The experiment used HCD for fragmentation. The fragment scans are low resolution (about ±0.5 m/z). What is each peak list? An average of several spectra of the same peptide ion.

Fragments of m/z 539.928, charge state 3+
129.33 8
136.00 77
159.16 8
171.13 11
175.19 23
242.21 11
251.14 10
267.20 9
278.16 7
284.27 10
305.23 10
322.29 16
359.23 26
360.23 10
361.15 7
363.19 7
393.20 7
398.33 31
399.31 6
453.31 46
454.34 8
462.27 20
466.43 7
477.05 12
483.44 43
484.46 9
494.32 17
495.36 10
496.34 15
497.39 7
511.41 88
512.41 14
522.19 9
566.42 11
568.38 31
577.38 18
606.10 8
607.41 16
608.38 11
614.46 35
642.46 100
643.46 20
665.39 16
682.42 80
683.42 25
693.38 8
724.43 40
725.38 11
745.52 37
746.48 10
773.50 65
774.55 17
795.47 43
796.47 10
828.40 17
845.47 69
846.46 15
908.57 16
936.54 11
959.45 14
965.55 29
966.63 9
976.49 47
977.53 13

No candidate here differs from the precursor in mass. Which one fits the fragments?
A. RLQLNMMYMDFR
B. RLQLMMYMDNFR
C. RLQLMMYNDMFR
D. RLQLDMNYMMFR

Option C. Matches (b and y ions) = 8 for A, 11 for B, 14 for C and 7 for D.

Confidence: 99%
Annotation: a1 129.33, y1 175.19, a2 242.21, y2-NH3 305.23, y2 322.29, b3 398.33, b3 iso1 399.31, y3 453.31, y3 iso1 454.34, a4 483.44, b4 511.41, b4 iso1 512.41, y4 568.38, a5 614.46, b5 642.46, b5 iso1 643.46, y5-NH3 665.39, y5 682.42, y5 iso1 683.42, b6 773.50, b6 iso1 774.55, y6-NH3 828.40, y6 845.47, y6 iso1 846.46, b7 936.54, y7-NH3 959.45, y7 976.49, y7 iso1 977.53